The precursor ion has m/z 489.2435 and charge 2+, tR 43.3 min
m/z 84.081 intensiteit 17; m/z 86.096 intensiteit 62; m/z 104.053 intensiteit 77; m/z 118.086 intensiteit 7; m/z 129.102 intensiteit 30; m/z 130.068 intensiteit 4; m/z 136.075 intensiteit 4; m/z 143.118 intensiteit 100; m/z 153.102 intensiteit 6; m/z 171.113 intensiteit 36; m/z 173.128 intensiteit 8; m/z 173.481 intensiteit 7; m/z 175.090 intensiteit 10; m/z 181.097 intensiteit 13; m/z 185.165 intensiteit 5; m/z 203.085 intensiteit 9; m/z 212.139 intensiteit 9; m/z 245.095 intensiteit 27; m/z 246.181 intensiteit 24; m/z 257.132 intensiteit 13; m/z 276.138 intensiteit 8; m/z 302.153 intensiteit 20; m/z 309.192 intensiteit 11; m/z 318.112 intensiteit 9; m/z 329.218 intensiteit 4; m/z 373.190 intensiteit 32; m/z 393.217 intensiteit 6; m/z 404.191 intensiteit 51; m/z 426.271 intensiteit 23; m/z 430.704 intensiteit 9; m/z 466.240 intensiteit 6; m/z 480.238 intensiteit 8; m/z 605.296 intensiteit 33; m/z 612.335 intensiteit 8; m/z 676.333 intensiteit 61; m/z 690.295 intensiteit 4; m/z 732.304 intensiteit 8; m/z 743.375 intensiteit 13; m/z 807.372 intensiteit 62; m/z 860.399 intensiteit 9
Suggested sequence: GLMADPM(+15.99)KV
How sure: 0.98
Could also be: none close
Mods: oxidation on M7; Calculated mass: 976.4722 Da; Error: +0.3 ppm; Share of listed intensity explained: 87%; Protein's organism: Homo sapiens; Observed mass: 976.472 Da; Residues the ladder does not order: G1-L2, D5-P6
Peak assignments: 84.081 is Imm-K-NH3; 86.096 is Imm-L/I; 104.053 is Imm-M; 118.086 is y1; 143.118 is a2; 153.102 is b2-H2O; 171.113 is b2; 175.090 is internal-MA-CO; 203.085 is internal-MA; 245.095 is internal-PM(+15.99); 246.181 is y2; 276.138 is internal-M(+15.99)K; 302.153 is b3; 318.112 is internal-MAD; 329.218 is y3-CH4SO; 373.190 is b4; 393.217 is y3; 404.191 is y7++; 426.271 is y4-CH4SO; 430.704 is b8++; 480.238 is parent-H2O++; 605.296 is y5; 612.335 is y6-CH4SO; 676.333 is y6; 732.304 is b7; 743.375 is y7-CH4SO; 807.372 is y7; 860.399 is b8

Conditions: organism=Homo sapiens. Conditions of this sample: run type: fraction series; strain: SK-N-MC expressing HLA-A*02:01; material: cells; health: Ewing sarcoma; treatment: interferon gamma; dose: 100 IU/mL; time: 24 h; extract: HLA class I peptides (bb7.2 immunoprecipitation); fraction: 10. Prep note: protease digestion skipped. Note that the data were acquired on Orbitrap Fusion with HCD fragmentation.